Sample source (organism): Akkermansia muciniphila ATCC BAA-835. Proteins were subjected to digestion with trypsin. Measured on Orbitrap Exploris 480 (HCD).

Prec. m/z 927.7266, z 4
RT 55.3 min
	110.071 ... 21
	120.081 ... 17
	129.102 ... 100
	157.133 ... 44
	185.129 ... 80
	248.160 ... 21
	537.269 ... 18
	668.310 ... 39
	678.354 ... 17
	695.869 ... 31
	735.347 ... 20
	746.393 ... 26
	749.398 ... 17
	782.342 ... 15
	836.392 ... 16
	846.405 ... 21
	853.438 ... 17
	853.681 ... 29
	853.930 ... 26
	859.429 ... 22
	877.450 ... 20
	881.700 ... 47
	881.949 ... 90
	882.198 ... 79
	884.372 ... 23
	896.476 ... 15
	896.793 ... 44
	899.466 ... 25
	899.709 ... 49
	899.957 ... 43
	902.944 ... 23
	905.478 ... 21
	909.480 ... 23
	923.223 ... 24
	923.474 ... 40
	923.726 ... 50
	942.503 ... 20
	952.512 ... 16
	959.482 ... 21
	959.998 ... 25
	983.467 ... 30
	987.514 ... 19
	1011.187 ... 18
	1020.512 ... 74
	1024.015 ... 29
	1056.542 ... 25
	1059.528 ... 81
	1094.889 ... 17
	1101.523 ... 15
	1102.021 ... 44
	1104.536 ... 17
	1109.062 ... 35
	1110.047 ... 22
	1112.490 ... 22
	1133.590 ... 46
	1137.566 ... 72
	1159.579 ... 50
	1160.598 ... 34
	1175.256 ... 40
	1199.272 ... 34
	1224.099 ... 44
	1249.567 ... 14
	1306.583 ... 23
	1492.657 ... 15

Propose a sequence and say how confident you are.
IAIGADHAGVDLKETVAELLKAWGHEVTDMGTMTK 0.99

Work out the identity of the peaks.
110.071 [imm(H)], 129.102 [y_1-H2O], 157.133 [a_2], 185.129 [b_2], 248.160 [y_2], 537.269 [y_5], 668.310 [y_6], 678.354 [b_7], 695.869 [b_14²⁺], 746.393 [b_15²⁺], 749.398 [b_8], 782.342 [y_14²⁺], 846.405 [y_15²⁺], 881.700 [y_33⁴⁺], 881.949 [y_33⁴⁺ isotope], 882.198 [y_33⁴⁺ 2nd isotope], 884.372 [y_8], 896.793 [y_24³⁺], 902.944 [y_16²⁺], 905.478 [b_10], 923.223 [prec-H2O⁴⁺], 923.474 [prec-NH3⁴⁺], 923.726 [prec-NH3⁴⁺ isotope], 952.512 [b_19²⁺], 959.482 [y_17²⁺], 983.467 [y_9], 1020.512 [b_11], 1024.015 [y_18²⁺], 1056.542 [y_29³⁺], 1059.528 [y_19²⁺], 1094.889 [y_30³⁺], 1109.062 [y_20²⁺], 1112.490 [y_10], 1133.590 [b_12], 1137.566 [y_32³⁺], 1159.579 [y_21²⁺], 1175.256 [y_33³⁺], 1224.099 [y_22²⁺], 1249.567 [y_11], 1306.583 [y_12], 1492.657 [y_13]